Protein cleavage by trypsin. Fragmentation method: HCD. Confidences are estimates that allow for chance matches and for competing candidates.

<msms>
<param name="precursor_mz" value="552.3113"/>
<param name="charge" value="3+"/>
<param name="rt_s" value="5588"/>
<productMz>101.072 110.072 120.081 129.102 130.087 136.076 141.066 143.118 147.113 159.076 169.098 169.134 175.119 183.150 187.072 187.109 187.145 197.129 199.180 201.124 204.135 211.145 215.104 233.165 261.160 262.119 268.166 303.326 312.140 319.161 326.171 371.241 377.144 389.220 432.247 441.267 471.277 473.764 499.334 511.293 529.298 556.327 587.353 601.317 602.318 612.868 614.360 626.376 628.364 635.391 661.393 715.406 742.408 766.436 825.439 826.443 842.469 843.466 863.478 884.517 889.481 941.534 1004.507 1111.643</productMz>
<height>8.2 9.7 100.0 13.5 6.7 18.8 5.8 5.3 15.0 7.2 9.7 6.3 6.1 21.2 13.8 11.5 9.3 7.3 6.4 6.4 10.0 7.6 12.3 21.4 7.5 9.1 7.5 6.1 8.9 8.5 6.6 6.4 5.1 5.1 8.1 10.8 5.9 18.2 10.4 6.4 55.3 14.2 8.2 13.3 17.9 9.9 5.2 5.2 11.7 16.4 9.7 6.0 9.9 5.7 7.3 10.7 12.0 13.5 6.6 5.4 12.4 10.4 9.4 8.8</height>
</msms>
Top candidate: GEFPIGIVEVDKPVR
Certainty: 99%
PTMs: none; Chemical formula: C76H123N19O22; Error: +1.8 ppm; Backbone bonds with an ion: 10 of 14; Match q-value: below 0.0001; Stretches of unproven order: G1-E2, G6-I7, E9-V10, P13-V14
Explained peaks: 120.081: imm F; 556.327: y10++; 187.072: b2+; 842.469: y7+; 441.267: y12+++; 499.334: y4+; 941.534: y8+; 612.868: y11++; 661.393: y12++; 1111.643: y10+; 268.166: internal PIG; 825.439: y7-NH3+; 159.076: a2+; 371.241: y3+; 175.119: y1+; 471.277: y8++; 614.360: y5+